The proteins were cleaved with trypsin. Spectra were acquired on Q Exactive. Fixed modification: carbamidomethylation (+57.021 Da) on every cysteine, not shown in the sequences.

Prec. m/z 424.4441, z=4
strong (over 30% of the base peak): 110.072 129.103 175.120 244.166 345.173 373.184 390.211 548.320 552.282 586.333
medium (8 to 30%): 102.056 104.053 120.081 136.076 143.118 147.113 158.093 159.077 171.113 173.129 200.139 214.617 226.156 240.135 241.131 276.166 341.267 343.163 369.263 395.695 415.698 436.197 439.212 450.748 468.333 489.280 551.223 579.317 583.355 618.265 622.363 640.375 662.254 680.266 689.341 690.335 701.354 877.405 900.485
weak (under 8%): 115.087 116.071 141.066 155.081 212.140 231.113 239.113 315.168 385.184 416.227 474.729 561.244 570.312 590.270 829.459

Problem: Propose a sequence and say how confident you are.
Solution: TRDMGGEASTHEFTR
Confidence: 99%
Other contenders: none found

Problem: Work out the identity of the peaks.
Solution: b3 373.184 | y1 175.120 | immonium H 110.072 | y5²⁺ 345.173 | y4 552.282 | immonium E 102.056 | y5 689.341 | y6²⁺ 395.695 | y2 276.166 | y7²⁺ 439.212 | immonium F 120.081 | b6 618.265 | y7 877.405 | y1-NH3 158.093 | b2-NH3 241.131 | immonium M 104.053 | a6 590.270 | y8²⁺ 474.729 | b5 561.244

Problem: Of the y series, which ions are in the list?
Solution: y1, y2, y4, y5, y6, y7 and y8.

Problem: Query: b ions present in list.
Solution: b3, b5 and b6.

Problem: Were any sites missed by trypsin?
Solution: 1, C-terminal to R2.